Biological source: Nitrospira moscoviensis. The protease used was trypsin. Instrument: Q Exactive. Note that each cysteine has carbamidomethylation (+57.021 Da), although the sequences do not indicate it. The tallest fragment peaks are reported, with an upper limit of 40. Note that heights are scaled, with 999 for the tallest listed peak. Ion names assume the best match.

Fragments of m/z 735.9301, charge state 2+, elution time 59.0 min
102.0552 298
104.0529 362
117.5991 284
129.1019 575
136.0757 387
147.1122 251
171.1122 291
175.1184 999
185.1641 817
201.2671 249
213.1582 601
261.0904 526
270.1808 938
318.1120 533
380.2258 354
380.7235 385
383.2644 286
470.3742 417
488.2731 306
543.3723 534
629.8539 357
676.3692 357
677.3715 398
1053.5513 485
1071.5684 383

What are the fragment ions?
171.1122: int GI | 175.1184: y1+ | 185.1641: a2+ | 213.1582: b2+ | 270.1808: b3+ | 380.2258: y6++ | 383.2644: b4+ | 543.3723: y4+ | 629.8539: y11++ | 1071.5684: y9-NH3+

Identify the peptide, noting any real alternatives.
LVGILTDTDIVRR (near certain, 99%)

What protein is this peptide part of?
CBS domain-containing protein (NITMOv2_1735, A0A0K2GB32), residues 45 to 57.

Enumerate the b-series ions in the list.
b2, b3 and b4.